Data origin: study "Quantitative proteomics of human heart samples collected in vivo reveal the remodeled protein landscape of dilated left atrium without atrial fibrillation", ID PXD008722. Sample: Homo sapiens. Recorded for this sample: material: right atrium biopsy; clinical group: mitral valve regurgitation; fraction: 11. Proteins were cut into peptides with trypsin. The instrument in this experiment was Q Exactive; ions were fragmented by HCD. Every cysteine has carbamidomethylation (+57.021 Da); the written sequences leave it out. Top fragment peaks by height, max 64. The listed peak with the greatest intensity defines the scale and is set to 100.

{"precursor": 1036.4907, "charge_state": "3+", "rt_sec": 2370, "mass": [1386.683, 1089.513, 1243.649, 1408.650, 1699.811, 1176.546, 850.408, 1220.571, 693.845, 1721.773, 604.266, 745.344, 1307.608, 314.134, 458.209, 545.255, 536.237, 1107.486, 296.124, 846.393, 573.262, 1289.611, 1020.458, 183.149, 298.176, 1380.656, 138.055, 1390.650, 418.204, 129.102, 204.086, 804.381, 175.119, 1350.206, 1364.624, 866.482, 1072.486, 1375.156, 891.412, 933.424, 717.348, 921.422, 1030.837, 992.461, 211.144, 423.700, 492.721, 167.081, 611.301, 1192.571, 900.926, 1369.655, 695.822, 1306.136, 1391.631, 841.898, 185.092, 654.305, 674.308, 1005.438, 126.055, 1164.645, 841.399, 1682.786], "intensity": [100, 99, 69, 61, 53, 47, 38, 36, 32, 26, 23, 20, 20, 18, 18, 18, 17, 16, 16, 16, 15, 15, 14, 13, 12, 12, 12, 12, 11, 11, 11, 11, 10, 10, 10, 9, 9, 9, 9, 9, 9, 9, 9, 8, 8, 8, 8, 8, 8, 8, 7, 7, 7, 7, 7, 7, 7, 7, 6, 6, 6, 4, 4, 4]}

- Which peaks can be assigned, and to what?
  y3 +ERN = 418.204, y5 +GE = 604.266, y6 +L = 717.348, y7 +S = 804.381, y8 +S = 891.412, y9 +T = 992.461, y10 +P = 1089.513, y10 2+ = 545.255, y11 +S = 1176.546, y13 +PL = 1386.683, y13 2+ = 693.845, y16 +PSE = 1699.811, y16 2+ = 850.408, y17 2+ +T = 900.926, y27 2+ = 1375.156, b5 = 573.262, b6 +T = 674.308, b7 +A = 745.344, b8 +T = 846.393, b8 2+ = 423.700, b9 +S = 933.424, b10 +S = 1020.458, b11 +S = 1107.486, b12 +L = 1220.571, b13 +S = 1307.608, b13 2+ = 654.305, b14 +T = 1408.650, b17 +PSE = 1721.773, y10-NH3 = 1072.486, y13-NH3 = 1369.655, y16-NH3 = 1682.786, y16-H2O 2+ = 841.399, y16-NH3 2+ = 841.898, b9-H2O 2+ = 458.209, b14-H2O = 1390.650, b14-NH3 = 1391.631, b14-H2O 2+ = 695.822, a12 = 1192.571, a14 = 1380.656, int PS-H2O = 167.081, int PL-CO = 183.149, int PS = 185.092, int PL = 211.144, int PSE-H2O = 296.124, int PLS = 298.176, int PSE = 314.134, int PSEPLS = 611.301

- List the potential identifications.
  RN[+0.9840]SVDTATSSSLSTPSEPLSPTSSLGEERN - highly likely, 95%

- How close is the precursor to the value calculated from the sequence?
  Theoretical m/z = 1036.4919, thus error = -1.1 ppm.